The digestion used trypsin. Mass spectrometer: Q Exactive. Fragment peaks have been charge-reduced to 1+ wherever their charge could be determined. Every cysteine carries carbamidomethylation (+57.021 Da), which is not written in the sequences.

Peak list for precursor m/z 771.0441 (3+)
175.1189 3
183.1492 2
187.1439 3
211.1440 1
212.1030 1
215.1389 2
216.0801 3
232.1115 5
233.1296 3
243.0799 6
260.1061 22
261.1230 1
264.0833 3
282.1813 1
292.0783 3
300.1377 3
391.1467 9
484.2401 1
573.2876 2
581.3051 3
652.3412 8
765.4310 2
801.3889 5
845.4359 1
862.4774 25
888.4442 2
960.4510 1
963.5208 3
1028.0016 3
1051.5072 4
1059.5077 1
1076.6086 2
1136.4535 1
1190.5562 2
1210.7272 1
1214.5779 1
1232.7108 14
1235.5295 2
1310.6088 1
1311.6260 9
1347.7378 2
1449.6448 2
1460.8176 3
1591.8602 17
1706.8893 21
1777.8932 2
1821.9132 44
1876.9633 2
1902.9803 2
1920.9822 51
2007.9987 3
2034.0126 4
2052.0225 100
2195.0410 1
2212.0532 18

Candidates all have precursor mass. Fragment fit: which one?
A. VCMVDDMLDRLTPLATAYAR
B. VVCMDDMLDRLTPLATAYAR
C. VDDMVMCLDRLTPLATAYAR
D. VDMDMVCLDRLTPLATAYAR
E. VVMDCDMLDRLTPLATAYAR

A, VCMVDDMLDRLTPLATAYAR. Matched fragment ions of the b and y series: 20 for A, 16 for B, 13 for C, 13 for D and 15 for E.

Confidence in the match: very strong, 99%
Peak annotations: [(175.1189, "y1"), (183.1492, "int PL-CO"), (187.1439, "int LT-CO"), (211.1440, "int PL"), (215.1389, "int LT"), (232.1115, "a2"), (260.1061, "b2"), (264.0833, "int CM-CO"), (282.1813, "int PLA"), (292.0783, "int CM"), (391.1467, "b3"), (581.3051, "y5"), (652.3412, "y6"), (765.4310, "y7"), (862.4774, "y8"), (963.5208, "y9"), (1076.6086, "y10"), (1232.7108, "y11"), (1235.5295, "b10"), (1347.7378, "y12"), (1449.6448, "b12"), (1460.8176, "y13"), (1591.8602, "y14"), (1706.8893, "y15"), (1821.9132, "y16"), (1902.9803, "y17-H2O"), (1920.9822, "y17"), (2034.0126, "y18-H2O"), (2052.0225, "y18"), (2195.0410, "y19-NH3"), (2212.0532, "y19")]